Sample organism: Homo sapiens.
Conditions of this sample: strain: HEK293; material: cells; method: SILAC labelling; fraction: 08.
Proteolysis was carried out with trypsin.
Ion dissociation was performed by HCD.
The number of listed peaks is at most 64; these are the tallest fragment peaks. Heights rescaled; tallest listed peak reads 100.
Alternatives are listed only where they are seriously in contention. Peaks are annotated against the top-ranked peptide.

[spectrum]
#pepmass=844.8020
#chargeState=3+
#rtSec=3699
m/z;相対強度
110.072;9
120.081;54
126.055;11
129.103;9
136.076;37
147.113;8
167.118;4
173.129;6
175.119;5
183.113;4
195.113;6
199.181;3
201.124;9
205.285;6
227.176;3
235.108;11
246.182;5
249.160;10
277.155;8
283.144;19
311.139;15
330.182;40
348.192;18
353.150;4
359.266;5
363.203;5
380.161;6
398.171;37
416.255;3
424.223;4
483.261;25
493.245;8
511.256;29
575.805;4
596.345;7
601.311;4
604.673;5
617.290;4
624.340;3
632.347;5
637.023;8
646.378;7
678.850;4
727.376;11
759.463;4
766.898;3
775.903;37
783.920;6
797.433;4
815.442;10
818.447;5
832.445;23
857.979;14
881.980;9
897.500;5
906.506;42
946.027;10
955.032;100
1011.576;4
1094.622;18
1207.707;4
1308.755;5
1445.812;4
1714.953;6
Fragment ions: 147.113 -> y1 | 246.182 -> y2 | 359.266 -> y3 | 646.378 -> y6 | 759.463 -> y7 | 1094.622 -> y10 | 1207.707 -> y11 | 1308.755 -> y12 | 1445.812 -> y13 | 1714.953 -> y16 | 857.979 -> y16++ | 906.506 -> y17++ | 955.032 -> y18++ | 1011.576 -> y19++ | 201.124 -> b2 | 348.192 -> b3 | 511.256 -> b4 | 624.340 -> b5 | 818.447 -> b7 | 129.103 -> y1-H2O | 946.027 -> y18-H2O++ | 183.113 -> b2-H2O | 330.182 -> b3-H2O | 493.245 -> b4-H2O | 173.129 -> a2 | 483.261 -> a4 | 596.345 -> a5 | 167.118 -> int PP-CO | 195.113 -> int PP | 235.108 -> int SF | 249.160 -> int YI-CO | 277.155 -> int YI | 283.144 -> int FY-CO | 311.139 -> int FY | 363.203 -> int PPPA | 380.161 -> int SFY-H2O | 398.171 -> int SFY | 424.223 -> int FYI | 601.311 -> int PPPATH | 110.072 -> Imm-H | 120.081 -> Imm-F | 136.076 -> Imm-Y
Peptide candidates:
1) ISFYIPPPATHTLPTHLSAEIVK	almost certain
Elemental formula: C120H186N28O32; Theoretical neutral mass: 2531.3788 Da; Matched intensity: 78%; Bond coverage: 15 of 22; Protein match: Guanine nucleotide-binding protein-like 3-like protein (GNL3L, Q9NVN8); Location: 397-419; Protein's organism: Homo sapiens; Observed mass: 2531.384 Da; Residues whose order the peaks leave open: I1-S2, P8-T10, P14-H16, S18-E20